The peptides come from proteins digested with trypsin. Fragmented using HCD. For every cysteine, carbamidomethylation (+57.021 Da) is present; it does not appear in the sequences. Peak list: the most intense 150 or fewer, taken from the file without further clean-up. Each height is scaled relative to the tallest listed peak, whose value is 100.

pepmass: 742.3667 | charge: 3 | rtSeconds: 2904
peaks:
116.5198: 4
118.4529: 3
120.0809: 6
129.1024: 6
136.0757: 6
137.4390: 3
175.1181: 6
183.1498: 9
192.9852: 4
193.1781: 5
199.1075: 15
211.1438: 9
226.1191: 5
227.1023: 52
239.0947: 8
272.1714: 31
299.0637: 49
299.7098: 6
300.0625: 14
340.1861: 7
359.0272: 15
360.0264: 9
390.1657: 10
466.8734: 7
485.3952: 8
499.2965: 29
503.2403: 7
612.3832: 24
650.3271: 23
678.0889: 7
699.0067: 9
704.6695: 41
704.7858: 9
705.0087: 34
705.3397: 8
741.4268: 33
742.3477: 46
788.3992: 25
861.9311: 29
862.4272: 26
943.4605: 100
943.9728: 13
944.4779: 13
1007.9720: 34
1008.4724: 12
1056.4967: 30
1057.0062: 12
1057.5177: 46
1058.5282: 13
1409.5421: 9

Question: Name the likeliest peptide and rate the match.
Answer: LPEYFFENKNSDEINIPR
Estimated probability: 0.99
Alternative assignments: nothing close

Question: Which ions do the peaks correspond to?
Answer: y15++ at 943.46; internal PE at 227.10; y9 at 1057.52; y17+++ at 704.67; y17+++ iso1 at 705.01; y16++ at 1007.97; y2 at 272.17; y17++ at 1056.50; y14++ at 861.93; y4 at 499.30; y14++ iso1 at 862.43; y13++ at 788.40; y5 at 612.38; b5 at 650.33; internal PE-CO at 199.11; y9 iso1 at 1058.53; y17++ iso1 at 1057.01; y16++ iso1 at 1008.47; internal PEY at 390.17; a2 at 183.15; b2 at 211.14; y17+++ iso2 at 705.34; b3 at 340.19; b4 at 503.24; immonium F at 120.08; immonium Y at 136.08; y1 at 175.12